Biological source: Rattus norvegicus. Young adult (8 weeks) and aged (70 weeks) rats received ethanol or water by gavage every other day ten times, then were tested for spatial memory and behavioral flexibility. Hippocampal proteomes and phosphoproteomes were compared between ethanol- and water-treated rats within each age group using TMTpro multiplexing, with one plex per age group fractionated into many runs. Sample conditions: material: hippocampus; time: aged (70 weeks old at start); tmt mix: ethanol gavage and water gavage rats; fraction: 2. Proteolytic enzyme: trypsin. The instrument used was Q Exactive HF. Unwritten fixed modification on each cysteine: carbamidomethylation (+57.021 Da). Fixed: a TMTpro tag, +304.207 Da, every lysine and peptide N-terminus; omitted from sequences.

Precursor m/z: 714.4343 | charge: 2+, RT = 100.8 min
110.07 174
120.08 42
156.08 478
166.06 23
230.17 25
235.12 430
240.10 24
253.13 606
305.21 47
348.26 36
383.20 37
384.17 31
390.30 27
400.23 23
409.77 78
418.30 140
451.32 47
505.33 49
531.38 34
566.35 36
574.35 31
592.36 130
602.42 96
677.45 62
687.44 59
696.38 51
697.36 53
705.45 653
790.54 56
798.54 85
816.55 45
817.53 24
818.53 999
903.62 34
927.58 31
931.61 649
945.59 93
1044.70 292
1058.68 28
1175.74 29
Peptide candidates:
  LSSLIILMPH - 99%
Modifications: only the fixed ones; Chemical formula: C60[13C]7H115N13[15N]2O16S; Theoretical neutral mass: 1426.8542 Da; Explained intensity: 85%; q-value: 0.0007; Protein match: Serpin H1 (Serpinh1, P29457); Position in protein: 263-272; Species: Rattus norvegicus; Order not shown by the fragments: none
Ion assignments:
110.07 174 immonium H
120.08 42 n/a
156.08 478 y(1)
166.06 23 n/a
230.17 25 n/a
235.12 430 y(2)-H2O
240.10 24 n/a
253.13 606 y(2)
305.21 47 cleaved tag
348.26 36 n/a
383.20 37 n/a
384.17 31 y(3)
390.30 27 a(1)
400.23 23 n/a
409.77 78 n/a
418.30 140 b(1)
451.32 47 n/a
505.33 49 b(2)
531.38 34 n/a
566.35 36 n/a
574.35 31 b(3)-H2O
592.36 130 b(3)
602.42 96 n/a
677.45 62 a(4)
687.44 59 b(4)-H2O
696.38 51 n/a
697.36 53 n/a
705.45 653 b(4)
790.54 56 a(5)
798.54 85 n/a
816.55 45 n/a
817.53 24 n/a
818.53 999 b(5)
903.62 34 a(6)
927.58 31 n/a
931.61 649 b(6)
945.59 93 n/a
1044.70 292 b(7)
1058.68 28 n/a
1175.74 29 b(8)